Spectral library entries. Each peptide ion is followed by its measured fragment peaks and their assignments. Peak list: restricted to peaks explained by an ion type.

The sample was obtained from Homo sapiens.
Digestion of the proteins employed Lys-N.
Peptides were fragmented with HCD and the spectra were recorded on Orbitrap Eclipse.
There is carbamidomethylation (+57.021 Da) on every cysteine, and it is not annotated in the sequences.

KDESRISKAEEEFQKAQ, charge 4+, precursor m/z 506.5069
120.081, 999 <imm(F)>
130.049, 724 <y1-NH3>
147.076, 708 <y1>
201.088, 118 <y2-NH3>
218.114, 219 <y2>
227.102, 291 <b2-NH3>
244.128, 612 <b2>
346.207, 255 <y3>
457.241, 114 <y4-NH3>
468.234, 162 <b12+++>
474.266, 189 <y4>
502.252, 498 <prec-NH3++++>
502.501, 248 <prec-NH3++++ 13C>
604.308, 149 <y10++>
621.332, 416 <y5>
626.316, 181 <b16+++>
628.812, 129 <b11-NH3++>
632.309, 279 <y16+++>
637.318, 169 <b11++>
692.847, 125 <b12-H2O++>
729.401, 184 <b6>
773.406, 113 <y13-H2O++>
775.383, 142 <b13++>
817.418, 117 <y14-NH3++>
Assignment confidence: 99%

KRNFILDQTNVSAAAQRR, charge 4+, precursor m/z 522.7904
120.081, 132 <imm(F)>
175.119, 99 <y1>
229.117, 52 <int(LD)>
244.093, 53 <int(DQ)>
321.689, 62 <b5-NH3++>
330.203, 216 <b5++>
380.213, 205 <y7++>
429.749, 190 <y8++>
444.260, 215 <b7++>
486.768, 531 <y9++>
508.286, 62 <b8++>
518.537, 129 <prec-NH3++++>
528.298, 60 <b4-H2O>
528.786, 56 <y10-NH3++>
529.287, 96 <b4-NH3>
537.293, 734 <y10++>
546.315, 159 <b4>
592.316, 101 <y11-H2O++>
592.811, 561 <y11-NH3++>
601.322, 715 <y11++>
649.832, 79 <y12-H2O++>
650.326, 203 <y12-NH3++>
658.836, 999 <y12++>
706.380, 58 <y13-H2O++>
706.871, 80 <y13-NH3++>
715.378, 609 <y13++>
742.397, 158 <y7-NH3>
744.396, 104 <b13++>
772.477, 80 <b6>
887.510, 123 <b7>
Assignment confidence: 99%

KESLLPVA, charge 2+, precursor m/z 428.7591
169.133, 69 <int(PV-CO)>
189.122, 50 <y2>
197.128, 129 <int(PV)>
258.144, 49 <b2>
286.174, 97 <y3>
458.261, 86 <b4>
543.351, 97 <a5>
553.334, 103 <b5-H2O>
571.344, 999 <b5>
Assignment confidence: 90%

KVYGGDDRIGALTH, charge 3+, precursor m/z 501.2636
136.075, 261 <imm(Y)>
156.076, 999 <y1>
210.160, 42 <b2-H2O>
211.144, 47 <b2-NH3>
228.171, 62 <b2>
239.113, 100 <y2-H2O>
257.123, 264 <y2>
370.209, 30 <y3>
384.230, 50 <y7++>
393.140, 49 <int(YGGD)>
441.740, 183 <y8++>
495.589, 67 <prec-NH3+++>
556.279, 217 <y11++>
558.282, 28 <b11-NH3++>
620.296, 52 <b6>
623.334, 50 <b12++>
628.802, 76 <y12-H2O++>
629.299, 90 <y12-NH3++>
637.808, 700 <y12++>
673.853, 27 <b13++>
687.343, 203 <y13++>
882.467, 40 <y8>
1054.526, 50 <y10>
1111.554, 189 <y11>
1274.630, 46 <y12>
Assignment confidence: 99%

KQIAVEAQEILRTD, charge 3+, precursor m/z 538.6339
120.081, 485 <b2-H2O++>
242.149, 134 <int(QI)>
391.191, 204 <y3>
441.283, 202 <b4>
504.279, 805 <y4>
540.351, 432 <b5>
617.363, 696 <y5>
669.392, 481 <b6>
740.425, 319 <b7>
746.397, 999 <y6>
857.431, 366 <y7-NH3>
874.471, 166 <y7>
Assignment confidence: 99%

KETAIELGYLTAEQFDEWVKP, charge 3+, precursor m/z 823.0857
120.081, 315 <imm(F)>
136.075, 591 <imm(Y)>
159.092, 300 <imm(W)>
173.092, 135 <int(TA)>
197.129, 85 <int(LT-H2O)>
201.086, 105 <int(AE)>
215.139, 77 <int(LT)>
227.139, 74 <y2-NH3>
228.171, 159 <int(VK)>
240.134, 63 <b2-H2O>
244.165, 999 <y2>
263.103, 63 <int(FD)>
302.133, 82 <int(ETA)>
343.233, 71 <y3>
392.146, 100 <int(FDE)>
431.154, 127 <int(DEW)>
520.205, 80 <int(EQFD)>
529.312, 136 <y4>
543.314, 202 <b5>
578.226, 68 <int(FDEW)>
601.327, 96 <b11-H2O++>
610.328, 114 <b11++>
658.354, 93 <y5>
672.354, 241 <b6>
767.420, 61 <b7-H2O>
773.387, 122 <y6>
785.437, 261 <b7>
842.461, 558 <b8>
920.452, 221 <y7>
977.523, 91 <a9>
987.510, 91 <b9-H2O>
1005.525, 691 <b9>
1048.508, 128 <y8>
1118.608, 260 <b10>
1201.641, 100 <b11-H2O>
1219.659, 102 <b11>
1248.590, 119 <y10>
1290.688, 89 <b12>
1349.636, 137 <y11>
1419.725, 85 <b13>
Assignment confidence: 99%